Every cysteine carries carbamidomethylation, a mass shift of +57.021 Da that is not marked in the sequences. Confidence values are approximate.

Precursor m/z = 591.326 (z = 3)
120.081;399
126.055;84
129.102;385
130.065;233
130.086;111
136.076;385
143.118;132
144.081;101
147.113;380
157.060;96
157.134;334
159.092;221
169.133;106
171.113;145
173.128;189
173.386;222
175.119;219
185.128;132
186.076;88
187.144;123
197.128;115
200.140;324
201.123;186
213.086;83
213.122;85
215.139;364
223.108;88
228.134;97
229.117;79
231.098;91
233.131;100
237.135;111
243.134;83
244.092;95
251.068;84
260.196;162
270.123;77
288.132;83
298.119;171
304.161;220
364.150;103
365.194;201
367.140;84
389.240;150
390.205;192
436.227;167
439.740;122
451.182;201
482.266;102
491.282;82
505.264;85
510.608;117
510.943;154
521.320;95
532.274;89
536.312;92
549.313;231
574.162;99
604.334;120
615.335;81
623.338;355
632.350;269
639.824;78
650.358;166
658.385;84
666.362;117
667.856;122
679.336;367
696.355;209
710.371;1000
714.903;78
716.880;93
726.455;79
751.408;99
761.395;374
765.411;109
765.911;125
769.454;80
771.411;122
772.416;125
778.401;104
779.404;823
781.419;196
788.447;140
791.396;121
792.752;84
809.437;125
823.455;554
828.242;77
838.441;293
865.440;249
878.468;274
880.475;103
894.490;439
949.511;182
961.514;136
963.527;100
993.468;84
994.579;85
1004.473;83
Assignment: no peptide assigned
Neutral mass: 1770.956 Da

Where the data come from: Peptides were generated by digestion with trypsin. Acquisition details: instrument Orbitrap Fusion, fragmentation HCD.